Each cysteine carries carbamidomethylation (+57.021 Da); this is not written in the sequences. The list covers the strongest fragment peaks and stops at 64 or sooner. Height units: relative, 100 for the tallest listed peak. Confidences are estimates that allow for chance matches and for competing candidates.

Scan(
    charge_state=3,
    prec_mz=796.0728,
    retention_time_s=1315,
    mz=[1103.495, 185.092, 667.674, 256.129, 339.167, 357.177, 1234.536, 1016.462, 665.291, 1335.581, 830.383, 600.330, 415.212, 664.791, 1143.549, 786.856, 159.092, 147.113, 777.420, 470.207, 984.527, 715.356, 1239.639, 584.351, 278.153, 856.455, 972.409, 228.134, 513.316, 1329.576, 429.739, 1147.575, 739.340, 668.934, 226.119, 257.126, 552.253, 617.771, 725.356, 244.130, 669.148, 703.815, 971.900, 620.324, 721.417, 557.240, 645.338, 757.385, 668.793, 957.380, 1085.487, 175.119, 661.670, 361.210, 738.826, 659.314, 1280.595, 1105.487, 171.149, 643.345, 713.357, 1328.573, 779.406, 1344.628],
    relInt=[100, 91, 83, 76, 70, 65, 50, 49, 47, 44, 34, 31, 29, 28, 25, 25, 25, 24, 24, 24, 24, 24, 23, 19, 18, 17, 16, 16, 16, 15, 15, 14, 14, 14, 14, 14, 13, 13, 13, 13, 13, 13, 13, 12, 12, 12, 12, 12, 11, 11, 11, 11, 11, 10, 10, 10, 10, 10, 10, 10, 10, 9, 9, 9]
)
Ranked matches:
1. RELQETVQYPVEHPEKFEK | highly likely, 90%
Chemical formula: C107H164N28O34
Bond coverage: 5 of 18
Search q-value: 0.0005
Order taken from the database: R1-T6, Q8-Y9, P10-H13, P14-E18
Matched peaks: 147.113 is y1; 777.420 is y6; 1239.639 is y10; 620.324 is y10²⁺; 757.385 is b6; 856.455 is b7; 1147.575 is b9

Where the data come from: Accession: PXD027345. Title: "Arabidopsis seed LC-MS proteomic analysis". Sampled organism(s): Arabidopsis thaliana. Conditions of this sample: strain: Columbia-0; material: germinating seeds; genotype: wild type; extract: total protein, chloroform/methanol precipitation, tryptic digest. Digested with trypsin. Spectra were recorded on Q Exactive HF using HCD fragmentation.